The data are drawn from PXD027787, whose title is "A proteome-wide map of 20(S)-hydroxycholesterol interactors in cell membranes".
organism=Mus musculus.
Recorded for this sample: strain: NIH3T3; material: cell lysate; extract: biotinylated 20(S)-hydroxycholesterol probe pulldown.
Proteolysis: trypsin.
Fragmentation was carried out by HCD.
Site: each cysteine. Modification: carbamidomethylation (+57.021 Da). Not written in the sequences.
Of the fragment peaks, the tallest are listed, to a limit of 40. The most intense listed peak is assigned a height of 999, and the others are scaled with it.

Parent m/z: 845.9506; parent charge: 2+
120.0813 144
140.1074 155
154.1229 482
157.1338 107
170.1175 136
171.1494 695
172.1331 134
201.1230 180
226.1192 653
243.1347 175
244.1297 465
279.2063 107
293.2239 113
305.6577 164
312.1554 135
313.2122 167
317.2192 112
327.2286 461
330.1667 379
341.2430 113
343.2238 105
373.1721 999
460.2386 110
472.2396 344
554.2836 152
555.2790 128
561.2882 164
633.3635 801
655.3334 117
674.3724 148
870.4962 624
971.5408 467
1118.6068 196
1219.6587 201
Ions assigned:
317.2192  y3
561.2882  y5
674.3724  y6
870.4962  y8
971.5408  y9
1118.6068  y10
1219.6587  y11
244.1297  b2
373.1721  b3
472.2396  b4
226.1192  b2-H2O
555.2790  b5-H2O
201.1230  internal VT
243.1347  internal LE
312.1554  internal EVT-H2O
330.1667  internal EVT
554.2836  internal PVIED
120.0813  immonium F
Proposed peptides: {"[+43.0058]-SLEVTFTPVIEDIGK": "fairly confident"}
Chemical formula: C76H123N17O26
Theoretical neutral mass: 1689.8825 Da
Share of listed intensity explained: 59%
Cleavages seen: 9 of 14
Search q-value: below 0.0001
Neutral mass: 1689.887 Da
Order taken from the database: S1-L2, P8-V9, E11-D12, I13-K15